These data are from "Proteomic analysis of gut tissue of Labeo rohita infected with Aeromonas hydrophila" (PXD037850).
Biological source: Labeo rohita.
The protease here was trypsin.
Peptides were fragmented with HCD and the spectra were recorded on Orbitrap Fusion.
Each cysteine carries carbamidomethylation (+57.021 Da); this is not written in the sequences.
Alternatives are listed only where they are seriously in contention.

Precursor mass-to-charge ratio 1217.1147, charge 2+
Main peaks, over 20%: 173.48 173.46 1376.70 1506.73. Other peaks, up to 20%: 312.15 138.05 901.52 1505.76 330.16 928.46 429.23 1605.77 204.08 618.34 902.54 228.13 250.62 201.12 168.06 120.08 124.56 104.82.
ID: LSEVQSANVESEMQGLLEQTLK (90%)
Modifications: none | Formula: C102H173N27O39S | Monoisotopic mass: 2432.2105 Da | Precursor error: +1.8 ppm | Bonds covered: 7 of 21 | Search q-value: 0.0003 | Protein match: Interferon-induced protein with tetratricopeptide repeats 1 (H4Q32_011002, A0ABQ8LV83) | Protein positions: 491-512 | Species: Labeo rohita | Neutral mass: 2432.215 Da | Residues the ladder does not order: L1-S2, Q5-V9, S11-Q14, G15-L17, E18-K22
Annotated peaks: 618.34 is y5; 901.52 is y8; 1376.70 is y12; 1505.76 is y13; 201.12 is b2; 330.16 is b3; 429.23 is b4; 928.46 is b9; 312.15 is b3-H2O